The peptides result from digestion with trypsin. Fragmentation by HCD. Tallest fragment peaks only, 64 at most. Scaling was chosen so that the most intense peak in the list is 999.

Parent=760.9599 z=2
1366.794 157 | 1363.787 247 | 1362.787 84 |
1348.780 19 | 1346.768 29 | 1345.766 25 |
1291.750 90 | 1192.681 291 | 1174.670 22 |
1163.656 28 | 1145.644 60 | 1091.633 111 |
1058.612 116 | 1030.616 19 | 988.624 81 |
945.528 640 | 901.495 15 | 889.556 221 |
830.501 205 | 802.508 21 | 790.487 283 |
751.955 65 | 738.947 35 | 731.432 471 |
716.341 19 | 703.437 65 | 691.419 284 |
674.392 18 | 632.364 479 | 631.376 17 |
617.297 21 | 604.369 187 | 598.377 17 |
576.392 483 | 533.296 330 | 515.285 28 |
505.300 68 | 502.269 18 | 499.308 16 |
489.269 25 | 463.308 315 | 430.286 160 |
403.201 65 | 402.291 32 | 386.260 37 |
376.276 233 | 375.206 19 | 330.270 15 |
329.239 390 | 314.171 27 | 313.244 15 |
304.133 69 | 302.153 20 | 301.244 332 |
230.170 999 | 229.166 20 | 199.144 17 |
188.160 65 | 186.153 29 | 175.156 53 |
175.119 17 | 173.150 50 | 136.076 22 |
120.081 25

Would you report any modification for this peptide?
Yes, record a TMT 6/10/11-plex tag on the N-terminus and a TMT 6/10/11-plex tag on K10.

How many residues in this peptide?
10 residues long.

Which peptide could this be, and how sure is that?
(tmt)-VTCVVVDISK(tmt)
How sure: 99%

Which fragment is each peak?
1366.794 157 [unassigned] | 1363.787 247 [unassigned] | 1362.787 84 [unassigned] |
1348.780 19 [unassigned] | 1346.768 29 [unassigned] | 1345.766 25 [unassigned] |
1291.750 90 [unassigned] | 1192.681 291 [y9] | 1174.670 22 [y9-18] |
1163.656 28 [unassigned] | 1145.644 60 [b9] | 1091.633 111 [y8] |
1058.612 116 [b8] | 1030.616 19 [a8] | 988.624 81 [y7] |
945.528 640 [b7] | 901.495 15 [unassigned] | 889.556 221 [y6] |
830.501 205 [b6] | 802.508 21 [a6] | 790.487 283 [y5] |
751.955 65 [precursor-18^2] | 738.947 35 [unassigned] | 731.432 471 [b5] |
716.341 19 [unassigned] | 703.437 65 [a5] | 691.419 284 [y4] |
674.392 18 [y4-17] | 632.364 479 [b4] | 631.376 17 [unassigned] |
617.297 21 [unassigned] | 604.369 187 [a4] | 598.377 17 [unassigned] |
576.392 483 [y3] | 533.296 330 [b3] | 515.285 28 [b3-18] |
505.300 68 [a3] | 502.269 18 [unassigned] | 499.308 16 [unassigned] |
489.269 25 [unassigned] | 463.308 315 [y2] | 430.286 160 [b2] |
403.201 65 [internal TCVV] | 402.291 32 [a2] | 386.260 37 [unassigned] |
376.276 233 [y1] | 375.206 19 [unassigned] | 330.270 15 [unassigned] |
329.239 390 [b1] | 314.171 27 [internal VVD] | 313.244 15 [unassigned] |
304.133 69 [internal TCV] | 302.153 20 [internal CVV] | 301.244 332 [a1] |
230.170 999 [whole tag] | 229.166 20 [unassigned] | 199.144 17 [internal VV] |
188.160 65 [unassigned] | 186.153 29 [unassigned] | 175.156 53 [unassigned] |
175.119 17 [unassigned] | 173.150 50 [unassigned] | 136.076 22 [unassigned] |
120.081 25 [unassigned]

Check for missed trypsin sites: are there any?
Missed sites: 0.

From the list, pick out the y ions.
y1, y2, y3, y4, y5, y6, y7, y8 and y9.

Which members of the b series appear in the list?
b1, b2, b3, b4, b5, b6, b7, b8 and b9.

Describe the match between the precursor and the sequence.
Expected m/z 760.9597; deviation +0.2 ppm.